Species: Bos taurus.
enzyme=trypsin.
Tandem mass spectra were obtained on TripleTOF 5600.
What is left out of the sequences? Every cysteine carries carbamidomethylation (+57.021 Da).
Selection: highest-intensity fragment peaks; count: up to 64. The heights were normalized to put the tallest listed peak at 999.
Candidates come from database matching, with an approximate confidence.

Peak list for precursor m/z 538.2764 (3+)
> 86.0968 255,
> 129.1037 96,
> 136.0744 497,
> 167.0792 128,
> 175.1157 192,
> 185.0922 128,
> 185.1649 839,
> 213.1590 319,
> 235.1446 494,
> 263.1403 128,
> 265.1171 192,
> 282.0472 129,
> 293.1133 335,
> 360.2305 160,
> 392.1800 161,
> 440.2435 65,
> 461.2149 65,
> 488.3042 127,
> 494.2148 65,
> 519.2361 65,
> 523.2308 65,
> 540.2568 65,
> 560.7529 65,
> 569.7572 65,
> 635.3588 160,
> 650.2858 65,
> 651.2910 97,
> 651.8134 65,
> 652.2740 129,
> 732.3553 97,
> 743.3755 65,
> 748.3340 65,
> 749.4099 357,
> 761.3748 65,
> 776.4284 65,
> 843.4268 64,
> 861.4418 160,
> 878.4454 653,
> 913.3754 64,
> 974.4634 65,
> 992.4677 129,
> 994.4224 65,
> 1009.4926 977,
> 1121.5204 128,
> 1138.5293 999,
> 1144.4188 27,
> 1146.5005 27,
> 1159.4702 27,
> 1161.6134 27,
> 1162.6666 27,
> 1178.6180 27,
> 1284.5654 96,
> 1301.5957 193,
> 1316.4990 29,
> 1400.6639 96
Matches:
- VIVYEMENFQGKR | almost certain, 99%
Calculated monoisotopic mass: 1611.8079 Da | Precursor error: -0.3 ppm | Share of listed intensity explained: 77% | Bonds covered: 9 of 12 | Source protein: Beta-crystallin B3 (CRYBB3, P19141) | Residues: 26-38
Matched peaks: 175.1157: y1 +R; 360.2305: y3 +GK; 635.3588: y5 +FQ; 749.4099: y6 +N; 878.4454: y7 +E; 1009.4926: y8 +M; 1138.5293: y9 +E; 1301.5957: y10 +Y; 651.2910: y10++; 1400.6639: y11 +V; 213.1590: b2 +VI; 992.4677: y8-NH3; 1121.5204: y9-NH3; 560.7529: y9-H2O++; 1284.5654: y10-NH3; 185.1649: a2; 235.1446: internal VY-CO; 263.1403: internal VY; 265.1171: internal YE-CO; 293.1133: internal YE; 392.1800: internal VYE; 86.0968: imm L/I; 136.0744: imm Y